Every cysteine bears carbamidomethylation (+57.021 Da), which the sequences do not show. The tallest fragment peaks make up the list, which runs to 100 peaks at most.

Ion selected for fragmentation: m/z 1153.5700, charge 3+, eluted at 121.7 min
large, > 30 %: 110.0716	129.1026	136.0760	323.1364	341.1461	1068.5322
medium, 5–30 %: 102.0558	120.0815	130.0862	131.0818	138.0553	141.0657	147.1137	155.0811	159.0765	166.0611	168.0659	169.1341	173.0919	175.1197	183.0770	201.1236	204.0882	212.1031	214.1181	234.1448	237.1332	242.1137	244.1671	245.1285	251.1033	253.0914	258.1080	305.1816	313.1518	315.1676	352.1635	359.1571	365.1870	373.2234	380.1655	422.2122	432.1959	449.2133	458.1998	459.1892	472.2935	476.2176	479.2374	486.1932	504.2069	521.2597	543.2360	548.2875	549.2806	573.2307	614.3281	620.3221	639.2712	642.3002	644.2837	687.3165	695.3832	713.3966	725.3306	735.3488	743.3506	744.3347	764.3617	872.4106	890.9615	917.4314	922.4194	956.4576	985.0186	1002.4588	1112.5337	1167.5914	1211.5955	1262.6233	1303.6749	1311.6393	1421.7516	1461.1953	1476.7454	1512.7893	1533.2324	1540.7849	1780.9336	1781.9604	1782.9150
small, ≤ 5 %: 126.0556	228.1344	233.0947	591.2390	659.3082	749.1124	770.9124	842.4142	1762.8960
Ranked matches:
* EAGTYSLNVTYGGHQ(deam)VPGSPFKVPVHDVTDASK: 0.65
* EAGTYSLNVTYGGHQVPGSPFKVPVHDVTDASK via the M+1 peak: 0.20
Deamidation and a 13C precursor both add about 1 Da.
Protein match: Filamin-A (FLNA, P21333); Location: 1418-1450; Species: Homo sapiens; Neutral mass: 3457.688 Da
Ion assignments under the best match: 147.1137 [y1 +K], 234.1448 [y2 +S], 305.1816 [y3 +A], 521.2597 [y5 +TD], 620.3221 [y6 +V], 735.3488 [y7 +D], 872.4106 [y8 +H], 1068.5322 [y10 +PV], 1167.5914 [y11 +V], 1780.9336 [y17], 890.9615 [y17^2+], 1262.6233 [y24^2+], 258.1080 [b3 +EAG], 359.1571 [b4 +T], 129.1026 [y1-H2O], 130.0862 [y1-NH3], 1762.8960 [y17-H2O], 183.0770 [b2-H2O], 341.1461 [b4-H2O], 504.2069 [b5-H2O], 591.2390 [b6-H2O], 917.4314 [b9-H2O], 1461.1953 [b28-NH3^2+], 102.0558 [a1], 173.0919 [a2], 131.0818 [int. GT-CO], 141.0657 [int. GT-H2O], 155.0811 [int. PG], 159.0765 [int. GT], 201.1236 [int. SL], 214.1181 [int. NV], 228.1344 [int. LN], 237.1332 [int. VH], 242.1137 [int. PGS], 245.1285 [int. PF], 251.1033 [int. YS], 253.0914 [int. HD], 315.1676 [int. SLN], 352.1635 [int. VHD], 373.2234 [int. PFK], 449.2133 [int. PVHD], 472.2935 [int. PFKV], 614.3281 [int. PGSPFK], 110.0716 [immonium H], 120.0815 [immonium F], 136.0760 [immonium Y]

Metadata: The sample was obtained from Homo sapiens. Recorded for this sample: material: peripheral blood mononuclear cells; treatment: inflammatory stimulation plus dexamethasone; extract: nuclear proteins; method: Q Exactive LC-MS/MS. Fragmentation = HCD.